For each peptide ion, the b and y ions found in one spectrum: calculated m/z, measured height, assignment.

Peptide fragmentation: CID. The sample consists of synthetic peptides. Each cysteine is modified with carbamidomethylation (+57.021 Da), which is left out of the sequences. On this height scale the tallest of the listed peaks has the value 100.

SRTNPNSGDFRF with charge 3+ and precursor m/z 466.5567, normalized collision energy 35
• 166.086 / 32% y(1)
• 173.098 / 2% b(3)^2
• 230.119 / 2% b(4)^2
• 235.132 / 1% y(3)^2
• 244.140 / 9% b(2)
• 321.156 / 6% y(5)^2
• 322.187 / 25% y(2)
• 335.667 / 47% b(6)^2
• 345.188 / 3% b(3)
• 364.672 / 27% y(6)^2
• 379.183 / 100% b(7)^2
• 407.694 / 24% b(8)^2
• 459.231 / 89% b(4)
• 469.256 / 31% y(3)
• 470.220 / 13% y(8)^2
• 527.241 / 3% y(9)^2
• 538.741 / 1% b(10)^2
• 556.284 / 5% b(5)
• 577.765 / 10% y(10)^2
• 584.283 / 45% y(4)
• 616.792 / 27% b(11)^2
• 641.304 / 65% y(5)
• 670.327 / 26% b(6)
• 728.336 / 46% y(6)
• 757.359 / 2% b(7)
• 814.380 / 1% b(8)
• 842.379 / 2% y(7)

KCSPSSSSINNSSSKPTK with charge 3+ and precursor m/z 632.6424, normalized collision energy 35
• 173.110 / 1% y(3)^2
• 237.112 / 1% b(4)^2
• 237.158 / 1% y(4)^2
• 248.160 / 2% y(2)
• 280.628 / 1% b(5)^2
• 280.674 / 1% y(5)^2
• 289.133 / 3% b(2)
• 324.145 / 1% b(6)^2
• 324.190 / 1% y(6)^2
• 345.213 / 15% y(3)
• 367.661 / 2% b(7)^2
• 367.706 / 2% y(7)^2
• 376.165 / 4% b(3)
• 411.177 / 1% b(8)^2
• 424.727 / 2% y(8)^2
• 467.719 / 1% b(9)^2
• 473.218 / 7% b(4)
• 473.308 / 7% y(4)
• 481.749 / 5% y(9)^2
• 524.740 / 1% b(10)^2
• 538.291 / 4% y(10)^2
• 560.250 / 6% b(5)
• 560.340 / 6% y(5)
• 581.761 / 6% b(11)^2
• 581.807 / 6% y(11)^2
• 625.278 / 3% b(12)^2
• 625.323 / 3% y(12)^2
• 647.282 / 14% b(6)
• 647.372 / 14% y(6)
• 668.794 / 1% b(13)^2
• 668.839 / 1% y(13)^2
• 712.310 / 1% b(14)^2
• 712.355 / 1% y(14)^2
• 734.314 / 18% b(7)
• 734.404 / 18% y(7)
• 760.881 / 26% y(15)^2
• 776.357 / 1% b(15)^2
• 804.397 / 44% y(16)^2
• 821.346 / 11% b(8)
• 824.883 / 1% b(16)^2
• 848.447 / 12% y(8)
• 884.413 / 100% y(17)^2
• 934.430 / 10% b(9)
• 962.490 / 17% y(9)
• 1048.473 / 4% b(10)
• 1075.574 / 2% y(10)
• 1162.516 / 2% b(11)
• 1162.606 / 2% y(11)
• 1249.548 / 1% b(12)
• 1249.638 / 1% y(12)
• 1336.580 / 1% b(13)
• 1336.670 / 1% y(13)
• 1423.612 / 2% b(14)
• 1423.702 / 2% y(14)
• 1520.755 / 1% y(15)
• 1551.707 / 1% b(15)

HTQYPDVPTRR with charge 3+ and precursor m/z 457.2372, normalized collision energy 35
• 166.114 / 1% y(2)^2
• 175.119 / 1% y(1)
• 184.090 / 1% b(3)^2
• 216.638 / 1% y(3)^2
• 239.114 / 1% b(2)
• 265.164 / 5% y(4)^2
• 265.622 / 5% b(4)^2
• 314.698 / 100% y(5)^2
• 331.220 / 1% y(2)
• 367.172 / 1% b(3)
• 371.661 / 1% b(6)^2
• 372.212 / 1% y(6)^2
• 420.738 / 1% y(7)^2
• 432.268 / 1% y(3)
• 502.270 / 1% y(8)^2
• 520.246 / 1% b(9)^2
• 529.320 / 2% y(4)
• 530.236 / 2% b(4)
• 566.299 / 3% y(9)^2
• 598.296 / 1% b(10)^2
• 616.823 / 6% y(10)^2
• 627.289 / 1% b(5)
• 628.389 / 2% y(5)
• 742.315 / 14% b(6)
• 743.416 / 5% y(6)
• 840.469 / 1% y(7)
• 841.384 / 1% b(7)
• 938.437 / 1% b(8)

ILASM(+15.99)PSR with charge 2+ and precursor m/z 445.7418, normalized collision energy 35
• 175.119 / 1% y(1)
• 227.175 / 39% b(2)
• 253.623 / 1% y(4)^2
• 262.151 / 1% y(2)
• 297.139 / 1% y(5)^2
• 298.213 / 7% b(3)
• 332.658 / 8% y(6)^2
• 359.204 / 21% y(3)
• 385.245 / 2% b(4)
• 389.200 / 7% y(7)^2
• 506.239 / 5% y(4)
• 532.280 / 10% b(5)
• 593.271 / 20% y(5)
• 629.333 / 1% b(6)
• 664.308 / 100% y(6)
• 716.365 / 1% b(7)
• 777.392 / 6% y(7)

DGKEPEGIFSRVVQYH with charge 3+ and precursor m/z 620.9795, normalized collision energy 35
• 224.103 / 1% y(3)^2
• 264.127 / 1% b(5)^2
• 301.151 / 8% b(3)
• 319.140 / 9% y(2)
• 323.171 / 1% y(5)^2
• 357.159 / 1% b(7)^2
• 401.222 / 1% y(6)^2
• 430.193 / 35% b(4)
• 444.738 / 1% y(7)^2
• 447.199 / 4% y(3)
• 487.235 / 1% b(9)^2
• 518.272 / 5% y(8)^2
• 527.246 / 2% b(5)
• 530.751 / 3% b(10)^2
• 546.267 / 5% y(4)
• 574.814 / 3% y(9)^2
• 603.325 / 20% y(10)^2
• 608.801 / 7% b(11)^2
• 645.336 / 3% y(5)
• 656.289 / 3% b(6)
• 658.336 / 4% b(12)^2
• 667.846 / 5% y(11)^2
• 707.870 / 15% b(13)^2
• 713.310 / 3% b(7)
• 716.373 / 100% y(12)^2
• 771.899 / 52% b(14)^2
• 780.894 / 67% y(13)^2
• 801.437 / 2% y(6)
• 826.394 / 3% b(8)
• 844.941 / 13% y(14)^2
• 853.431 / 42% b(15)^2
• 873.452 / 1% y(15)^2
• 888.469 / 4% y(7)
• 973.463 / 1% b(9)
• 1035.537 / 5% y(8)
• 1060.495 / 1% b(10)
• 1148.621 / 1% y(9)
• 1205.643 / 1% y(10)
• 1216.596 / 1% b(11)
• 1315.664 / 1% b(12)
• 1334.685 / 1% y(11)
• 1414.733 / 1% b(13)
• 1431.738 / 1% y(12)
• 1542.791 / 1% b(14)

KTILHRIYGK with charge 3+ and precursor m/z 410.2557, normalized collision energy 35
• 147.113 / 2% y(1)
• 172.121 / 1% b(3)^2
• 184.102 / 1% y(3)^2
• 204.134 / 2% y(2)
• 230.150 / 1% b(2)
• 240.644 / 1% y(4)^2
• 297.192 / 1% b(5)^2
• 318.695 / 1% y(5)^2
• 367.198 / 11% y(3)
• 387.224 / 4% y(6)^2
• 431.785 / 1% b(7)^2
• 443.767 / 12% y(7)^2
• 456.318 / 1% b(4)
• 480.282 / 1% y(4)
• 500.309 / 36% y(8)^2
• 513.316 / 2% b(8)^2
• 541.827 / 28% b(9)^2
• 550.832 / 100% y(9)^2
• 593.377 / 1% b(5)
• 636.383 / 1% y(5)
• 749.478 / 1% b(6)
• 773.442 / 1% y(6)
• 886.526 / 1% y(7)
• 999.610 / 1% y(8)

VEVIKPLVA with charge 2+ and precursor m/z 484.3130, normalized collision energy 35
• 189.123 / 3% y(2)
• 229.118 / 64% b(2)
• 285.186 / 1% b(5)^2
• 302.207 / 1% y(3)
• 320.723 / 1% y(6)^2
• 328.187 / 28% b(3)
• 370.257 / 8% y(7)^2
• 390.255 / 2% b(7)^2
• 399.260 / 10% y(4)
• 434.779 / 2% y(8)^2
• 439.789 / 28% b(8)^2
• 441.271 / 45% b(4)
• 527.355 / 21% y(5)
• 569.366 / 4% b(5)
• 640.439 / 40% y(6)
• 666.419 / 1% b(6)
• 739.508 / 100% y(7)
• 779.503 / 10% b(7)
• 868.550 / 3% y(8)
• 878.571 / 16% b(8)

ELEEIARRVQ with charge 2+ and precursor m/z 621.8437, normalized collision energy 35
• 243.134 / 6% b(2)
• 246.145 / 4% y(2)
• 315.196 / 1% y(5)^2
• 371.738 / 65% y(6)^2
• 372.177 / 65% b(3)
• 402.246 / 19% y(3)
• 421.224 / 1% b(7)^2
• 436.259 / 90% y(7)^2
• 499.275 / 100% b(8)^2
• 501.219 / 15% b(4)
• 548.809 / 100% b(9)^2
• 629.384 / 2% y(5)
• 685.340 / 1% b(6)
• 742.468 / 2% y(6)
• 841.441 / 9% b(7)
• 871.511 / 1% y(7)
• 997.543 / 1% b(8)
• 1000.553 / 1% y(8)
• 1096.611 / 2% b(9)
• 1113.637 / 1% y(9)

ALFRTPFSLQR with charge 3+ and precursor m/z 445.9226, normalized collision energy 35
• 152.092 / 1% y(2)^2
• 175.119 / 1% y(1)
• 185.128 / 8% b(2)
• 208.634 / 1% y(3)^2
• 252.150 / 1% y(4)^2
• 295.176 / 1% b(5)^2
• 303.178 / 2% y(2)
• 332.197 / 1% b(3)
• 343.703 / 1% b(6)^2
• 374.211 / 2% y(6)^2
• 416.262 / 2% y(3)
• 417.237 / 7% b(7)^2
• 424.735 / 1% y(7)^2
• 460.753 / 2% b(8)^2
• 488.298 / 1% b(4)
• 503.294 / 11% y(4)
• 517.295 / 1% b(9)^2
• 576.320 / 100% y(9)^2
• 581.324 / 1% b(10)^2
• 589.346 / 1% b(5)
• 632.862 / 2% y(10)^2
• 650.362 / 1% y(5)
• 686.398 / 1% b(6)
• 747.415 / 1% y(6)
• 833.467 / 1% b(7)
• 848.462 / 1% y(7)
• 920.499 / 1% b(8)